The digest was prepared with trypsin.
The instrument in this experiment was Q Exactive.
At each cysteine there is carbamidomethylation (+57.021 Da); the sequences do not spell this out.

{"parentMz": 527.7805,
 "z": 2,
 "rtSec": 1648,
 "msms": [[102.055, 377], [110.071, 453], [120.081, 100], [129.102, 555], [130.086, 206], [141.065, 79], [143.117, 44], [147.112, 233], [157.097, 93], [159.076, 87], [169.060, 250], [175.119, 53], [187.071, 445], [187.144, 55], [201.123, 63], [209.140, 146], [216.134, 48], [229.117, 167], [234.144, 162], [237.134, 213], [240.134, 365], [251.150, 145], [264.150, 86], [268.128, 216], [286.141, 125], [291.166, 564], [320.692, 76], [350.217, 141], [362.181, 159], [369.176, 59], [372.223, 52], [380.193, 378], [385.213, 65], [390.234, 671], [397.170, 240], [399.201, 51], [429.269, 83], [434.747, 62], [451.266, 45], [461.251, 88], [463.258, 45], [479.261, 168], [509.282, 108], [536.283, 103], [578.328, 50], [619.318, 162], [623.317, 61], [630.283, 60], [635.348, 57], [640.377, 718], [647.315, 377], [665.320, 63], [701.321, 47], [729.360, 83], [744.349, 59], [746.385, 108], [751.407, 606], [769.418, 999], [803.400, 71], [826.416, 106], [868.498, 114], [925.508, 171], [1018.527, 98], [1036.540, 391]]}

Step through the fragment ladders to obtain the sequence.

In neutral form, the 2+ precursor at m/z 527.7805 has a mass of 1053.546 Da.

For the y series, read from the C-terminus and start from water plus a proton (19.018):
y1 147.112: +128.094 = K
y2 234.144: +87.032 = S
y3 291.166: +57.022 = G
y4 390.234: +99.068 = V
y6 640.377: +250.143 = a gap that could be H + L/I
y7 769.418: +129.041 = E
y? 925.508: +156.090 = a gap that could be R, or G + V
MH+ minus the last y ion: 129.05 = E

b series, N-terminal end first, starting from the mass of a proton (1.007):
b? 187.071: +186.064 = a gap that could be W, or A + D, or E + G
b? 286.141: +99.070 = V
b? 665.320: +379.179 = a stretch that the mass alone does not identify

b 187.071 plus y 925.508 differs from the neutral mass plus two protons by 57.02 = G

So far the sequence reads EGVE(250.143 Da)VGSK, with masses in place of the unread parts.

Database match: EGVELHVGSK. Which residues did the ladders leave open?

LH accounts for the 250.143 gap (calc. 250.143).
Calculated mass 1053.545 Da; observed 1053.546 Da.

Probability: 0.99
Fragment ions: 102.055 is a1, 110.071 is H immonium, 129.102 is y1-18, 130.086 is y1-17, 147.112 is y1, 157.097 is int. GV, 159.076 is a2, 169.060 is b2-18, 187.071 is b2, 201.123 is int. VE-28, 209.140 is int. HV-28, 216.134 is y2-18, 229.117 is int. VE, 234.144 is y2, 237.134 is int. HV, 251.150 is int. LH, 264.150 is y5^2+, 268.128 is b3-18, 286.141 is b3, 291.166 is y3, 320.692 is y6^2+, 350.217 is int. LHV, 362.181 is int. ELH-18, 372.223 is y4-18, 380.193 is int. ELH, 385.213 is y7^2+, 390.234 is y4, 397.170 is b4-18, 434.747 is y8^2+, 463.258 is y9^2+, 479.261 is int. VELH, 509.282 is y5-18, 640.377 is y6, 647.315 is b6-18, 665.320 is b6, 746.385 is b7-18, 751.407 is y7-18, 769.418 is y7, 803.400 is b8-18, 925.508 is y9